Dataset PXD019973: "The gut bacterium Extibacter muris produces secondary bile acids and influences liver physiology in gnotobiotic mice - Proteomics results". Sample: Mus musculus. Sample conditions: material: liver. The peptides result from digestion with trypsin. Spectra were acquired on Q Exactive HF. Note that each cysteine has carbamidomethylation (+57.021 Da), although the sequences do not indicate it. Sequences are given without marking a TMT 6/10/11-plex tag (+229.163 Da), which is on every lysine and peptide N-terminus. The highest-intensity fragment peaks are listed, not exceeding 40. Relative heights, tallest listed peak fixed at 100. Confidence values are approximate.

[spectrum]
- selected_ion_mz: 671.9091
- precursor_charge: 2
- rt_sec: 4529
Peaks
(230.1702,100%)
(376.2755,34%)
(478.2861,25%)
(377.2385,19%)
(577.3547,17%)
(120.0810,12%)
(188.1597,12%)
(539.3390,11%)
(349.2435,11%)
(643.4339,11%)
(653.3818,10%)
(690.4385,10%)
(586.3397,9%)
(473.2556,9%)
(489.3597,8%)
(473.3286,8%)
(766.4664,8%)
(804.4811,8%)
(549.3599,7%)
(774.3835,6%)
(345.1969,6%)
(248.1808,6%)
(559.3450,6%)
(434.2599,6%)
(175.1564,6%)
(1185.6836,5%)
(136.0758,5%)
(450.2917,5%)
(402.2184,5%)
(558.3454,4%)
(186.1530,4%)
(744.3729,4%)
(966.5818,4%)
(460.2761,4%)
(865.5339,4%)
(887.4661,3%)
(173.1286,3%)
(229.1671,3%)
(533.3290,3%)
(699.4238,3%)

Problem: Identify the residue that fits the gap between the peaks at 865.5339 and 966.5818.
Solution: Measured gap 101.0479 versus residue mass 101.0477: a match to threonine (T).

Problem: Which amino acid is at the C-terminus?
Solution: The residue is lysine (K).

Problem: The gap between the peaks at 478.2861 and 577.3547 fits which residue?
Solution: The spacing of 99.0686 matches valine (V), whose residue mass is 99.0684.

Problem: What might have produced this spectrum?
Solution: FTVLNYK (confidence 99%)

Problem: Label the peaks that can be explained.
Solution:
* 376.28 = y1
* 539.34 = y2
* 653.38 = y3
* 766.47 = y4
* 865.53 = y5
* 966.58 = y6
* 377.24 = b1
* 478.29 = b2
* 577.35 = b3
* 690.44 = b4
* 804.48 = b5
* 460.28 = b2-H2O
* 559.35 = b3-H2O
* 349.24 = a1
* 450.29 = a2
* 549.36 = a3
* 120.08 = immonium F
* 136.08 = immonium Y
* 230.17 = intact tag

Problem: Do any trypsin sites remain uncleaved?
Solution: No site was missed.